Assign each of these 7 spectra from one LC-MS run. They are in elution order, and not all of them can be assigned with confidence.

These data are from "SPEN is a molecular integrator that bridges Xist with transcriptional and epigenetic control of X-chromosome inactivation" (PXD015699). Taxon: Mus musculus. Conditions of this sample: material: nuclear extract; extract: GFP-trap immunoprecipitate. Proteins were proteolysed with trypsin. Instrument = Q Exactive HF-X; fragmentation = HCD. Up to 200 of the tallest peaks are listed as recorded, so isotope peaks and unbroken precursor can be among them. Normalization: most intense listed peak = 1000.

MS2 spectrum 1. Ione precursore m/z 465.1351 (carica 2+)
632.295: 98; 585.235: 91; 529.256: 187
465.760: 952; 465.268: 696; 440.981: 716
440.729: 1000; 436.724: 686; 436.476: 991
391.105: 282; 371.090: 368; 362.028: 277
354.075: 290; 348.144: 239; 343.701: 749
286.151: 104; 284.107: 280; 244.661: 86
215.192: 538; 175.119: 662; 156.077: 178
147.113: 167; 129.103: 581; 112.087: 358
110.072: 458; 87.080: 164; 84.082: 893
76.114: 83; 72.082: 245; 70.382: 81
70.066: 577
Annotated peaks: none
Call: unassigned

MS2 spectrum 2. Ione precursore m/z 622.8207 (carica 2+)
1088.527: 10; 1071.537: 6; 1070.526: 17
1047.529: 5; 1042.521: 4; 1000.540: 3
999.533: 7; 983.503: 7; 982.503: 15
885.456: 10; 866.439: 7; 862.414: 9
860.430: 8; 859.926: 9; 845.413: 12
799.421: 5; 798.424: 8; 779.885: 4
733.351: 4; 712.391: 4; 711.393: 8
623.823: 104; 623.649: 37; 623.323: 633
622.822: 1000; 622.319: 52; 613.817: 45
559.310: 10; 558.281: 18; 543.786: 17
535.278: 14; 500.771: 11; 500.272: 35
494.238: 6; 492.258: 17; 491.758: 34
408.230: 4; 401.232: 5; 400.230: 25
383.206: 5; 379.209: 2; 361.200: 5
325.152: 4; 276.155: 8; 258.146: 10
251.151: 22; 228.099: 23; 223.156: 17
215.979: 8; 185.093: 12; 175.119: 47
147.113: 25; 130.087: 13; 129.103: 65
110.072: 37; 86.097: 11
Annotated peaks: none
Call: unknown

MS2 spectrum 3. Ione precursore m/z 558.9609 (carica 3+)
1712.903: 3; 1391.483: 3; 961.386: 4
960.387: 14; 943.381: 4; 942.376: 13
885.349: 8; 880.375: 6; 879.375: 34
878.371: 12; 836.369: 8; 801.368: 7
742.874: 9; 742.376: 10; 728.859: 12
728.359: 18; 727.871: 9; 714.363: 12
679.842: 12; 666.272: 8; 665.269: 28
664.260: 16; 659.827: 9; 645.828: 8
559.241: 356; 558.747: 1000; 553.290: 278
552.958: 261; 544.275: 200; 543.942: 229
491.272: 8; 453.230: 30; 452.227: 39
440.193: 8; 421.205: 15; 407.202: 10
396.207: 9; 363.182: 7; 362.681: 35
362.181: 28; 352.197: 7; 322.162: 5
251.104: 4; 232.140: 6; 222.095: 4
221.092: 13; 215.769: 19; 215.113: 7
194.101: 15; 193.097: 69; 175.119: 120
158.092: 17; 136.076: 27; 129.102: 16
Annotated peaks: none
Call: no confident match

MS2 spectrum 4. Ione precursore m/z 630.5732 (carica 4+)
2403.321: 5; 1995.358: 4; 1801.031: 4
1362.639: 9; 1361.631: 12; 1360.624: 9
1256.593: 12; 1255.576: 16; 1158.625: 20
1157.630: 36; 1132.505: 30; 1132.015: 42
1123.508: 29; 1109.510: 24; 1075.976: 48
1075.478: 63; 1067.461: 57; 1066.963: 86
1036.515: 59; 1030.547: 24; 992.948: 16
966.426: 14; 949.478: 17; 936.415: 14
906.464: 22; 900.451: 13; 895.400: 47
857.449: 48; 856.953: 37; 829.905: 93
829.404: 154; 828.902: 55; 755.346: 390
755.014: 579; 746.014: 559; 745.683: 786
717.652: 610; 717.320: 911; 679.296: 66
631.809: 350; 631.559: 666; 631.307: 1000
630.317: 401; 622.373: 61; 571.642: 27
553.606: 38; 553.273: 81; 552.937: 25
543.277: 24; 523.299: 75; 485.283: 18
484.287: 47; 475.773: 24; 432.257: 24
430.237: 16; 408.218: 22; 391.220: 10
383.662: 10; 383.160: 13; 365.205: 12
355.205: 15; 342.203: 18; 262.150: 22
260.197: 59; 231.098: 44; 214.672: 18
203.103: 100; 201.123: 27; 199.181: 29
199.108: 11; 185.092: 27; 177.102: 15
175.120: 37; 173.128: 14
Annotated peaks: none
Call: unassigned

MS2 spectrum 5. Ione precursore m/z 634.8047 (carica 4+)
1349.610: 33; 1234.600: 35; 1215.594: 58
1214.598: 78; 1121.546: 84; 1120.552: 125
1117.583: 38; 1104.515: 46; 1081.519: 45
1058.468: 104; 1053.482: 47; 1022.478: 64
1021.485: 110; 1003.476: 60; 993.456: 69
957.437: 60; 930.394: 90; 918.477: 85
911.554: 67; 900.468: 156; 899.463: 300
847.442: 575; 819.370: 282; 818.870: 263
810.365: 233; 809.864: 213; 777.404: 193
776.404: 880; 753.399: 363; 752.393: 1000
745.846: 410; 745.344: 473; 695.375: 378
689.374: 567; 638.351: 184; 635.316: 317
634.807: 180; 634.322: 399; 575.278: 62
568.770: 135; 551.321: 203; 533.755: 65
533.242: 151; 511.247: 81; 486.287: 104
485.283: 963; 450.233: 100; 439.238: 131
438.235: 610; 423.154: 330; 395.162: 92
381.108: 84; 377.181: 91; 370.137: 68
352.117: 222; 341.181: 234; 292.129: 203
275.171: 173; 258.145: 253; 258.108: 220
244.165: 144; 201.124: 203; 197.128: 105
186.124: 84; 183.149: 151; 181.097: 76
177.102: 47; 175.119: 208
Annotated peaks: none
Call: no reliable match

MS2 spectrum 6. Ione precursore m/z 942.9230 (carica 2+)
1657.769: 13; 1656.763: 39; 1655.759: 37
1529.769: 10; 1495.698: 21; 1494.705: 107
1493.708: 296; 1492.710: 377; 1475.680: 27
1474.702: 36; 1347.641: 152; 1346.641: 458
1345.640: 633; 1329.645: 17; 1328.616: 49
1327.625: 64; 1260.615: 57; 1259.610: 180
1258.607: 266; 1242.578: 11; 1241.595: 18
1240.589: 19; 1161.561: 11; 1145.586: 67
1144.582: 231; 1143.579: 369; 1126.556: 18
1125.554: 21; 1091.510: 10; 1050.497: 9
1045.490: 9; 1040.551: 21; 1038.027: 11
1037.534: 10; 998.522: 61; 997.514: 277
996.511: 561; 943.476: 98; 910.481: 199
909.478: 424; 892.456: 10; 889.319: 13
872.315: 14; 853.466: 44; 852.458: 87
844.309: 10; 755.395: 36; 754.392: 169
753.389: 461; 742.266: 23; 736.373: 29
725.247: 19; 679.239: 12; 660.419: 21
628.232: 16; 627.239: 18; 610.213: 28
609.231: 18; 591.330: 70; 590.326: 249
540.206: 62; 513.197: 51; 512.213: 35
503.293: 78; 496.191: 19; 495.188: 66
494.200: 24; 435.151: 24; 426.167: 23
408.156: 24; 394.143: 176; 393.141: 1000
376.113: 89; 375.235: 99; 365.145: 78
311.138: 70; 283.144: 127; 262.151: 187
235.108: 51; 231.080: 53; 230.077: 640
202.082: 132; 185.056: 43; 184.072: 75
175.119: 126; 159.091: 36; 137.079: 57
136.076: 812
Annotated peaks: none
Call: none found

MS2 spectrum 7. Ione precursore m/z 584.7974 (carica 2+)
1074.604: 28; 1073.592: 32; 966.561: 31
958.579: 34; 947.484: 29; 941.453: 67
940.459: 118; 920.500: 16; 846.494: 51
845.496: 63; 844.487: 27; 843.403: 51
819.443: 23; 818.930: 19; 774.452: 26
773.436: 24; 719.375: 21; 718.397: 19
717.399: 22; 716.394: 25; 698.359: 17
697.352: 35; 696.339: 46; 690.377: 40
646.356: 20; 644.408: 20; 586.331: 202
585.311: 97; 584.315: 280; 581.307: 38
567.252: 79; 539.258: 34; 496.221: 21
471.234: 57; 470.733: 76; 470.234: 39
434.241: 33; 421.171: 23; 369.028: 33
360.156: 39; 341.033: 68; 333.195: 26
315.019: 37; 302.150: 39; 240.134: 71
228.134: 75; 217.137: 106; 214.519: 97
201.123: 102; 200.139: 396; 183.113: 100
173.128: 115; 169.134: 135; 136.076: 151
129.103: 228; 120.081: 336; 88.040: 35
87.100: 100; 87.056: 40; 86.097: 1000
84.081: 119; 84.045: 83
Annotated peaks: none
Call: unassigned